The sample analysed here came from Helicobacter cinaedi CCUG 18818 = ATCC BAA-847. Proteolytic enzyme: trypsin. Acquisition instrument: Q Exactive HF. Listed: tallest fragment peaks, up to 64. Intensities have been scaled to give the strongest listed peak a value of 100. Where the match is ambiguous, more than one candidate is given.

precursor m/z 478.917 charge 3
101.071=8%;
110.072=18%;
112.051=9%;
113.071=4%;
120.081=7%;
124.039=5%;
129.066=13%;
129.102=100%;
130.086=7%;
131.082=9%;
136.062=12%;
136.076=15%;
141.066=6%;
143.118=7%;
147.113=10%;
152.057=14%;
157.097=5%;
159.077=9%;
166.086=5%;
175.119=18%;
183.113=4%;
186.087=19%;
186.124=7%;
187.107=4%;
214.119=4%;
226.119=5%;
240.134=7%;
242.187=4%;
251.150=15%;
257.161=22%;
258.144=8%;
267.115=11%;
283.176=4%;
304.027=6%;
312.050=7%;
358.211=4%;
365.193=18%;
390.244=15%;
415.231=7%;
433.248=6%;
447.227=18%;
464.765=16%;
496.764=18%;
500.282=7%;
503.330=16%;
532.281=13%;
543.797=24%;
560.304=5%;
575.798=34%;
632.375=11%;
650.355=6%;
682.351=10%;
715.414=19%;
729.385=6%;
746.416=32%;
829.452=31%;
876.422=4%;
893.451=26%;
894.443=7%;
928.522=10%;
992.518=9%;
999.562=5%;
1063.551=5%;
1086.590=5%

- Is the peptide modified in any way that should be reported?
  Yes, report oxidation on M8.

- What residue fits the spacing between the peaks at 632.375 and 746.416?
  gap=114.041; residue=asparagine (N); residue mass=114.043

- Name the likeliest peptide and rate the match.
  {"AGGVSAVM(ox)NEISKR": "very strong"}

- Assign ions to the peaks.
  175.12 y_1
390.24 y_3
503.33 y_4
632.38 y_5
746.42 y_6
893.45 y_7
447.23 y_7^2
992.52 y_8
496.76 y_8^2
1063.55 y_9
532.28 y_9^2
575.80 y_10^2
682.35 y_13^2
129.07 b_2
186.09 b_3
729.39 y_6-NH3
365.19 y_6-NH3^2
829.45 y_7-CH4SO
876.42 y_7-NH3
415.23 y_7-CH4SO^2
928.52 y_8-CH4SO
464.77 y_8-CH4SO^2
999.56 y_9-CH4SO
500.28 y_9-CH4SO^2
1086.59 y_10-CH4SO
543.80 y_10-CH4SO^2
650.36 y_13-CH4SO^2
101.07 a_2
214.12 int. GGV
240.13 int. VSA-H2O
258.14 int. VSA

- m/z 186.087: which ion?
  The peak at m/z 186.087 is assigned to b_3, which represents the first 3 residues (AGG), charge 1+.